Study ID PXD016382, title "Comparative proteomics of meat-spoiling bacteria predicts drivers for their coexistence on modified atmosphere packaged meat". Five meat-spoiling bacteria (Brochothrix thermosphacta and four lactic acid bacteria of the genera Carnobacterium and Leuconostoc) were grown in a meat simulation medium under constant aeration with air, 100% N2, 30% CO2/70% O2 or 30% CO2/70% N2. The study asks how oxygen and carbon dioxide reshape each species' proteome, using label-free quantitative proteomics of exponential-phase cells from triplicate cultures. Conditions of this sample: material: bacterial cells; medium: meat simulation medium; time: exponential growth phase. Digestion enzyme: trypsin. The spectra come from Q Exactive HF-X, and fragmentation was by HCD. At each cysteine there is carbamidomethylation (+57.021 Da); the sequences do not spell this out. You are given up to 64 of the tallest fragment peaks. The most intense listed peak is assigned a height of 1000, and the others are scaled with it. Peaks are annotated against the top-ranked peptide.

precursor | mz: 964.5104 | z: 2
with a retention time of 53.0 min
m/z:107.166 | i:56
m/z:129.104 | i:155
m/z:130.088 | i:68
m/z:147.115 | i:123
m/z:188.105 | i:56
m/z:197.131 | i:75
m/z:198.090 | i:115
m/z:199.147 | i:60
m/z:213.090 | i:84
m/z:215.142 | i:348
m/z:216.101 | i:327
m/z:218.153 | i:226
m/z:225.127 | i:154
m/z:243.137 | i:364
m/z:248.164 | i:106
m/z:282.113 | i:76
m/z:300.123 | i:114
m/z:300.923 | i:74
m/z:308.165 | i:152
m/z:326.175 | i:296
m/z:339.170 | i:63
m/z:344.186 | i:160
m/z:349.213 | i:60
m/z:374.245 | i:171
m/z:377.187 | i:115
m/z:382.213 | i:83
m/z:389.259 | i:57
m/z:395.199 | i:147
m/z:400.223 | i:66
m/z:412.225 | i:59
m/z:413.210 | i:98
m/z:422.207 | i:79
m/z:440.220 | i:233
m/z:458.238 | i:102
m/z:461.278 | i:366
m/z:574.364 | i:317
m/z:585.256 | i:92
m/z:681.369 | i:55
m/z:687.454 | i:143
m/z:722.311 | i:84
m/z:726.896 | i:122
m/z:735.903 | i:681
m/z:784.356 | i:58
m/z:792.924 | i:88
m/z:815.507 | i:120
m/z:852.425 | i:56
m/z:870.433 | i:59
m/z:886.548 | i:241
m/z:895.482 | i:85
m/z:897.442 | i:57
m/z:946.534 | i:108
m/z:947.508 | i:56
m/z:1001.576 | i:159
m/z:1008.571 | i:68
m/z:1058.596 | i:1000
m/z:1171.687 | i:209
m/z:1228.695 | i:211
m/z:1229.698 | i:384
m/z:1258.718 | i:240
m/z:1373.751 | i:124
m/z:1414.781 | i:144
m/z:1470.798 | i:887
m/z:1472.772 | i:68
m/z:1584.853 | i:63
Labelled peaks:
ion	m/z
y(1) +K	147.115
y(2) +A	218.153
y(4) +GV	374.245
y(5) +S	461.278
y(6) +L	574.364
y(7) +I	687.454
y(8) +Q	815.507
y(9) +A	886.548
y(10) +D	1001.576
y(11) +G	1058.596
y(12) +L	1171.687
y(13) +S	1258.718
y(14) +D	1373.751
y(15) +P	1470.798
y(15) 2+	735.903
y(16) +N	1584.853
y(16) 2+	792.924
b(2) +EL	243.137
b(3) +T	344.186
b(8)	870.433
y(1)-H2O	129.104
y(1)-NH3	130.088
y(15)-H2O 2+	726.896
b(2)-H2O	225.127
b(3)-H2O	326.175
b(4)-H2O	440.220
b(8)-H2O	852.425
a(2)	215.142
int TN-CO	188.105
int TN-H2O	198.090
int PD	213.090
int TN	216.101
int PDS-H2O	282.113
int PDS	300.123
int PDSL	413.210
int PDSLGD	585.256
Matches:
1) ELTNPDSLGDAQILSGVAK - 90%
Calculated monoisotopic mass: 1926.9898 Da
Error: +8.5 ppm
Intensity explained: 75%
Cleavages seen: 16 of 18
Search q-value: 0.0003
From protein: SUF system NifU family Fe-S cluster assembly protein (RAK27_00390, A0AAW9JY24)
Position in protein: 103-121
Measured neutral mass: 1927.006 Da